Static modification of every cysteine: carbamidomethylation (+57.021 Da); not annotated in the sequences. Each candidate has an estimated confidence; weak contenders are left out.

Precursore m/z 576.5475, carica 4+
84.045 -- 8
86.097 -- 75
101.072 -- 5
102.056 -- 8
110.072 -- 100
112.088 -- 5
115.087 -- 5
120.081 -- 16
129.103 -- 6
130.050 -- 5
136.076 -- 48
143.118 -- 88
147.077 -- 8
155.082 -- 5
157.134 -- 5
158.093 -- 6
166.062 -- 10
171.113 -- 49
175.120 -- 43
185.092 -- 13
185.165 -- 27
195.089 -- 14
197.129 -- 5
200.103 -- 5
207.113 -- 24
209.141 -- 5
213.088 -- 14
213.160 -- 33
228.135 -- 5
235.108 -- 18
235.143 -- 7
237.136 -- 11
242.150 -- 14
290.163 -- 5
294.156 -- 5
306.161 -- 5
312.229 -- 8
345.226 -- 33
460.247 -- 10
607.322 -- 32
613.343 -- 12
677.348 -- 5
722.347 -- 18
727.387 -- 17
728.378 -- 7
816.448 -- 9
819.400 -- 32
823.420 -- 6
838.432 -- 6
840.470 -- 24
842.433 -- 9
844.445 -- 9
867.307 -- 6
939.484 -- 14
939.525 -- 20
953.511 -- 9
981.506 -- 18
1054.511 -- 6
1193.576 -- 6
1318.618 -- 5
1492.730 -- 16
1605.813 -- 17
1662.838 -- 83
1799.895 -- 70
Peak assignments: 175.120 is y1 +R, 345.226 is y3 +AV, 460.247 is y4 +D, 607.322 is y5 +F, 722.347 is y6 +D, 819.400 is y7 +P, 1492.730 is y13, 1605.813 is y14 +L, 1662.838 is y15 +G, 1799.895 is y16 +H, 171.113 is b2 +AV, 242.150 is b3 +A, 158.093 is y1-NH3, 143.118 is a2, 155.082 is GP internal, 185.092 is PD-CO internal, 195.089 is HG internal, 207.113 is AY-CO internal, 209.141 is VH-CO internal, 213.088 is PD internal, 228.135 is GLG internal, 235.108 is AY internal, 237.136 is VH internal, 294.156 is VHG internal, 84.045 is immonium E-H2O, 86.097 is immonium L/I, 102.056 is immonium E, 110.072 is immonium H, 112.088 is immonium R-NH3, 120.081 is immonium F, 136.076 is immonium Y
Match: AVAYVHGLGPRPEHPDFDAVR 99%
PTMs: none | Molecular formula: C104H155N31O29 | Monoisotopic mass: 2302.1607 Da | Share of listed intensity explained: 73% | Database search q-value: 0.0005 | From protein: Styrene monooxygenase StyA (styA1, A0ABY3YZ84) | Residues: 178-198 | Precursor neutral mass: 2302.161 Da

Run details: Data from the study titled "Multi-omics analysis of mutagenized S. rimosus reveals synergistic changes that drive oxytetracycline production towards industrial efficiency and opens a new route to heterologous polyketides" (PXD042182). The sample was sourced from Streptomyces rimosus subsp. rimosus. Experimental condition: material: cells. The peptides come from proteins digested with trypsin. Spectra were acquired on Q Exactive HF. Fragment peaks have been charge-reduced to 1+ wherever their charge could be determined.